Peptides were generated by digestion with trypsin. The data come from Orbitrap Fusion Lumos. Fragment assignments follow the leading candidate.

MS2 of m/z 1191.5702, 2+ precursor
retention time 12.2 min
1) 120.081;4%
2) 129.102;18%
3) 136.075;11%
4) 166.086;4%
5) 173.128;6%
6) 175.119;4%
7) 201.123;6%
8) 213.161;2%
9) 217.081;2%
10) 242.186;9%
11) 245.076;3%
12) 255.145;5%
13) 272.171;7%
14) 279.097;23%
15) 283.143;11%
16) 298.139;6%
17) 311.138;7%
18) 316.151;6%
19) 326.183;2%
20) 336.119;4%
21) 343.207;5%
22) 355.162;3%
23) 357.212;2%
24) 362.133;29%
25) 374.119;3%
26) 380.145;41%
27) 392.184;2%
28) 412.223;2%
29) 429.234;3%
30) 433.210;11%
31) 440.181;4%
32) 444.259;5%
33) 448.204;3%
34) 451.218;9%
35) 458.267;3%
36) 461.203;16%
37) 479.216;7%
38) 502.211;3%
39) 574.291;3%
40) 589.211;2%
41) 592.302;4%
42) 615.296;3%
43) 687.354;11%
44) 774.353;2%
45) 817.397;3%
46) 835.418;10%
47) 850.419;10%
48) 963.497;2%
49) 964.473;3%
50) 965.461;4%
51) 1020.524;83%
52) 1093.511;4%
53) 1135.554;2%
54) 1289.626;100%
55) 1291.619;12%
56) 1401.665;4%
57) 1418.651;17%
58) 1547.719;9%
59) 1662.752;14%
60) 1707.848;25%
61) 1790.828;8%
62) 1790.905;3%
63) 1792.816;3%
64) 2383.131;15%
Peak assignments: 136.075 is imm Y, 173.128 is internal TV-CO, 175.119 is y1, 201.123 is internal TV, 213.161 is internal VL, 217.081 is internal DT, 242.186 is internal LK, 245.076 is internal DE, 255.145 is y2-NH3, 272.171 is y2, 279.097 is b2, 298.139 is internal DTV-H2O, 316.151 is internal DTV, 326.183 is y3-NH3, 343.207 is y3, 357.212 is internal LKD, 362.133 is b3-H2O, 374.119 is internal DEE, 380.145 is b3, 429.234 is internal DTVL, 444.259 is y4, 451.218 is a4, 461.203 is b4-H2O, 479.216 is b4, 502.211 is internal KDEE, 574.291 is b5-H2O, 592.302 is b5, 615.296 is b11-H2O++, 687.354 is y6, 774.353 is y14++, 817.397 is b7-H2O, 835.418 is b7, 850.419 is y7, 963.497 is y8, 964.473 is b8, 1020.524 is y9, 1093.511 is b9, 1135.554 is y10, 1289.626 is y12, 1401.665 is y13-NH3, 1418.651 is y13, 1547.719 is y14, 1662.752 is y15, 1790.828 is y16
Peptide call: YDTVLKDEEPGDGLYGWTAPR, probability 99%
Mods: none
Elemental formula: C107H156N26O36
Error: +3.5 ppm
Intensity explained: 78%
Bond coverage: 17 of 20
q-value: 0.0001